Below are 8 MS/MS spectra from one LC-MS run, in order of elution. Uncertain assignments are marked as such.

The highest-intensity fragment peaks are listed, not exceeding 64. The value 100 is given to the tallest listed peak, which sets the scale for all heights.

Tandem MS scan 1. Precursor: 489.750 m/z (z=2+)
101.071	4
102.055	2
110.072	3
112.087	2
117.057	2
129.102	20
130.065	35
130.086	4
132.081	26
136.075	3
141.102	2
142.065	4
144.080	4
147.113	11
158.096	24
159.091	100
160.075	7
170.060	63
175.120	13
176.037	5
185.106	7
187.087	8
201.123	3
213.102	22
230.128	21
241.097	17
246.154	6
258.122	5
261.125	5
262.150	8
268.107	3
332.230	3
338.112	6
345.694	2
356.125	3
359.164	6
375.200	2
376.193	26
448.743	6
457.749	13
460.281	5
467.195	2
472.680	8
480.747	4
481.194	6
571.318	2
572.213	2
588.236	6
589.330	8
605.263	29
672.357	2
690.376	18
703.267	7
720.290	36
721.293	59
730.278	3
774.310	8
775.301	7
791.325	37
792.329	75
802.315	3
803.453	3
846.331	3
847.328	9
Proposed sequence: (+27.99)-M(+15.99)LTEQGKK
Certainty: 40%
Could also be: something else (60%)
Explained peaks: 129.102 y1-H2O; 690.376 y6; 457.749 precursor-CH4SO²⁺; 147.113 y1; 589.330 y5; 176.037 b1; 261.125 a2; 460.281 y4; 130.086 y1-NH3; 480.747 precursor-H2O²⁺; 101.071 imm(Q); 803.453 y7; 332.230 y3; 102.055 imm(E); 571.318 y5-H2O; 672.357 y6-H2O; 345.694 y6²⁺

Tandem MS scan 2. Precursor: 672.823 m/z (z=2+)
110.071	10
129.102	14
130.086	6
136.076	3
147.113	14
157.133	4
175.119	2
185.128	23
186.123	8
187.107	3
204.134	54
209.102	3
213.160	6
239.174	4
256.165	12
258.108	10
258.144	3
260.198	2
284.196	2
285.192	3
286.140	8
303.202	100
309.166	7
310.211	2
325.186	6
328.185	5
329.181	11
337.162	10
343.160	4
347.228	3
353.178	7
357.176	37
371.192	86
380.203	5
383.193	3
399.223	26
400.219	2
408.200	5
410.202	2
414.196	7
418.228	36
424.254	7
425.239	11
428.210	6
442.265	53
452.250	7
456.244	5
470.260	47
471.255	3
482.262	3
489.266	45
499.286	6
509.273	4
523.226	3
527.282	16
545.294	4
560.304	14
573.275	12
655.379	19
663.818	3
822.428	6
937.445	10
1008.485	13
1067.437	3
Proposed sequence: AGAHAN(+0.98)SETSASLK
Certainty: 90%
Modifications: deamidation on N6 | Formula: C54H89N17O23 | Monoisotopic mass: 1343.6317 Da | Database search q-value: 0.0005 | Organism: Mus musculus
Explained peaks: 129.102 y1-H2O; 147.113 y1; 1008.485 y10; 573.275 y11²⁺; 937.445 y9; 110.071 imm(H); 337.162 b4; 309.166 a4; 130.086 y1-NH3; 408.200 b5; 380.203 a5; 663.818 precursor-H2O²⁺; 523.226 b6; 1067.437 b12-H2O; 347.228 y3; 260.198 y2

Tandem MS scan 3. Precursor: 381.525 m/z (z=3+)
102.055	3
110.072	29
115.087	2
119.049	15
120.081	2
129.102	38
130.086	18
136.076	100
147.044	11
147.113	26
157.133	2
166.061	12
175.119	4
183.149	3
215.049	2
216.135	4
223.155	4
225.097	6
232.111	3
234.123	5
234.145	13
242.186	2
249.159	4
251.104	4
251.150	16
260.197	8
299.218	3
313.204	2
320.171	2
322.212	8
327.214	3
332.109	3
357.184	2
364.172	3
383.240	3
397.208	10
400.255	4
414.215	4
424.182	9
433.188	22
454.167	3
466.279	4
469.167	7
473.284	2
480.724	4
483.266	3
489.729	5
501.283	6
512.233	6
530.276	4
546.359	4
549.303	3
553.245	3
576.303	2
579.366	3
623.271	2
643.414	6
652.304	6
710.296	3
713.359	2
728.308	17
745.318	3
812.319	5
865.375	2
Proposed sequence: AC(+57.02)VVHGSD(+57.02)LK
Certainty: 25%
Could also be: AC(+57.02)VVH(+57.02)GSDLK (10%); something else (65%)
The peaks do not settle the modification site.
Explained peaks (first sequence): 129.102 y1-H2O; 110.072 imm(H); 147.113 y1; 433.188 b8-H2O²⁺; 130.086 y1-NH3; 260.197 y2; 489.729 b9-H2O²⁺; 454.167 int. HGSD(+57.02); 242.186 y2-H2O; 576.303 y5; 357.184 y6²⁺; 713.359 y6; 865.375 b8-H2O

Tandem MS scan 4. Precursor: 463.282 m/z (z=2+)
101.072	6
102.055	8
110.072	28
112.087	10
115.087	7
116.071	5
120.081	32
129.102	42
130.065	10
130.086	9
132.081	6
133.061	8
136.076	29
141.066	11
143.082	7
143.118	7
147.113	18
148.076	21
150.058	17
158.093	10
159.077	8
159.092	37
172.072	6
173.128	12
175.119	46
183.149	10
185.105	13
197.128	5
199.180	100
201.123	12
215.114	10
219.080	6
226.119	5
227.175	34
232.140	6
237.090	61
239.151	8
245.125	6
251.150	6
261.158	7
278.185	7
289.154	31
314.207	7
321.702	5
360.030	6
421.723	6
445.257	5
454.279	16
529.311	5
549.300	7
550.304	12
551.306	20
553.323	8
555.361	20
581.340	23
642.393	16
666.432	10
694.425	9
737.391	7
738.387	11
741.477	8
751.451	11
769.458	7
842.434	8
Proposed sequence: (+27.99)-RVSPLIGR
Certainty: 60%
Could also be: something else (40%)
Explained peaks: 175.119 y1; 581.340 b5; 555.361 y5; 642.393 y6; 454.279 precursor-H2O²⁺; 185.105 b1; 751.451 b7; 666.432 a6; 215.114 y2-NH3; 112.087 imm(R-NH3); 158.093 y1-NH3; 694.425 b6; 278.185 y5²⁺; 232.140 y2; 321.702 y6²⁺; 226.119 b4-NH3²⁺

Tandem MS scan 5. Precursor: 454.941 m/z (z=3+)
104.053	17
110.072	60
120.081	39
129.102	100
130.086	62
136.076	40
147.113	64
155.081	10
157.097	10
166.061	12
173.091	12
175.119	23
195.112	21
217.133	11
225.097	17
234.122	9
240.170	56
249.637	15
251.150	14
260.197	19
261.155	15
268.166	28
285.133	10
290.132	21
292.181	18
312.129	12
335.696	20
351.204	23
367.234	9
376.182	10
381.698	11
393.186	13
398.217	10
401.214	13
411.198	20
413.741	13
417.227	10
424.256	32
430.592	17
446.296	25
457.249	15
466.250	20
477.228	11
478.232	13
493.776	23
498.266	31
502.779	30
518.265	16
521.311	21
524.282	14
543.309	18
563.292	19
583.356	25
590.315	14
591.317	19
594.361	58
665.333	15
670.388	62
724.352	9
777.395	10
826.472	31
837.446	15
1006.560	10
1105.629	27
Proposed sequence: unknown

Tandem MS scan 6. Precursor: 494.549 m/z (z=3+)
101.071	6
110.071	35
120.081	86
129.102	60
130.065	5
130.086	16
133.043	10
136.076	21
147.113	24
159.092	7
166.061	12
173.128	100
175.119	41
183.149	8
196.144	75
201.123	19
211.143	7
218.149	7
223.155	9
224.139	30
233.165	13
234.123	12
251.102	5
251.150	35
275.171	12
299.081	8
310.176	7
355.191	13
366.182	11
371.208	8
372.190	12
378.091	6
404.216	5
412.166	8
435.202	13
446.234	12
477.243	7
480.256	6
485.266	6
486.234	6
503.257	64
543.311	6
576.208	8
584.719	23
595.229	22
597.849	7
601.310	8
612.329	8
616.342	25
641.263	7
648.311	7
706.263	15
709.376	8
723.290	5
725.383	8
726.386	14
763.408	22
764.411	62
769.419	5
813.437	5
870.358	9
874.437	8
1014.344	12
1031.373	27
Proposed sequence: SLLHC(+57.02)FQ(+0.98)C(+57.02)C(+57.02)GAK
Certainty: 55%
Could also be: something else (45%)
Explained peaks: 173.128 a2; 120.081 imm(F); 129.102 y1-H2O; 110.071 imm(H); 1031.373 y8; 147.113 y1; 584.719 y9²⁺; 595.229 y5; 201.123 b2; 130.086 y1-NH3; 435.202 y4; 275.171 y3; 1014.344 y8-NH3; 133.043 imm(C(cam)); 576.208 y9-NH3²⁺; 218.149 y2; 641.263 y10²⁺; 378.091 int. C(+57.02)C(+57.02)G

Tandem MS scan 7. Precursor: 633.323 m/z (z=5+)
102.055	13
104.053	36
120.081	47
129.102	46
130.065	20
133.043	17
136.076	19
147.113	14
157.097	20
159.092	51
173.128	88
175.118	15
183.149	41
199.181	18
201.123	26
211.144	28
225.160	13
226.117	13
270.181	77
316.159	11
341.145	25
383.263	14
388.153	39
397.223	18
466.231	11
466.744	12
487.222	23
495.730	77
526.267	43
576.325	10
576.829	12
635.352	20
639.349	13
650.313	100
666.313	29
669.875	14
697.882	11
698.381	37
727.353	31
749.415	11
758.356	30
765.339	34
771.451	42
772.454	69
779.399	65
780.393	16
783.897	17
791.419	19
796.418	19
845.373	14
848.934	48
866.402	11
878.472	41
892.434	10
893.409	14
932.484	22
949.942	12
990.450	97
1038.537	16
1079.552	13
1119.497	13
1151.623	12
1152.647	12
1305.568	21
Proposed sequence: NGVHFLQLELINGC(+57.02)LSASLLHSHDTETR with an M+1 precursor
Certainty: 80%
Could also be: NGVHFLQLELIN(+0.98)GC(+57.02)LSASLLHSHDTETR (10%)
The 1 Da shift has two readings: isotope or deamidation.
Organism: Mus musculus
Explained peaks (first sequence): 779.399 b7-NH3; 120.081 imm(F); 727.353 y13²⁺; 758.356 y6; 796.418 b7; 783.897 y14²⁺; 133.043 imm(C(cam)); 1038.537 b9; 175.118 y1; 845.373 y7; 102.055 imm(E); 576.829 b10²⁺+i; 1151.623 b10; 576.325 b10²⁺; 892.434 y16²⁺

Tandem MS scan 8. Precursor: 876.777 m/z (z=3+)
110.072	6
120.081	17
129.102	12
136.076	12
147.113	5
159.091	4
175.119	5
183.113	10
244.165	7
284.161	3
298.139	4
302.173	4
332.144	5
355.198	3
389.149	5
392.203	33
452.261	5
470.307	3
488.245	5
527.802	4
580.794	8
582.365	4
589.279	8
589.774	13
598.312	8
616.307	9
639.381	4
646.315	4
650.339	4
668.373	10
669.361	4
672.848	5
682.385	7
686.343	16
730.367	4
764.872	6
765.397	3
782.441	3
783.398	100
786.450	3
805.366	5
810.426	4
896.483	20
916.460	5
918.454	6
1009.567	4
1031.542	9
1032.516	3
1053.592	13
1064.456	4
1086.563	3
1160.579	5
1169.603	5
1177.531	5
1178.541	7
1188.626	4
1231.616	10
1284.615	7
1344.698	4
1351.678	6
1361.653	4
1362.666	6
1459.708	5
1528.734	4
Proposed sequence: KDGSASGTTLLEALDC(+57.02)ILPPTRPTD
Certainty: 99%
Modifications: carbamidomethylation on C16 | Formula: C111H186N30O41S | Monoisotopic mass: 2627.3112 Da | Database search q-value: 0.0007 | Organism: Mus musculus
Explained peaks: 783.398 y7; 392.203 y7²⁺; 896.483 y8; 686.343 y6; 1231.616 b13; 616.307 b13²⁺; 1031.542 b11; 580.794 b12²⁺; 1284.615 y11; 918.454 b10; 672.848 b14²⁺; 1160.579 b12; 452.261 int. PPTR; 488.245 y4; 1169.603 y10; 1459.708 b15; 389.149 int. LDC(+57.02); 805.366 b9; 332.144 y3; 1009.567 y9; 1344.698 b14; 1188.626 b23-H2O²⁺; 730.367 b15²⁺; 765.397 y7-H2O

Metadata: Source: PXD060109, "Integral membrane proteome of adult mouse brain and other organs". Sample from Mus musculus. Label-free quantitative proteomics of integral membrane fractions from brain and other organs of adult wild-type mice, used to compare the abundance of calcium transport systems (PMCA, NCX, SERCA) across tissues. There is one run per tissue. The sample: genotype: wild type; material: kidney; extract: integral membrane fraction (carbonate-extracted); time: adult. Enzyme: trypsin.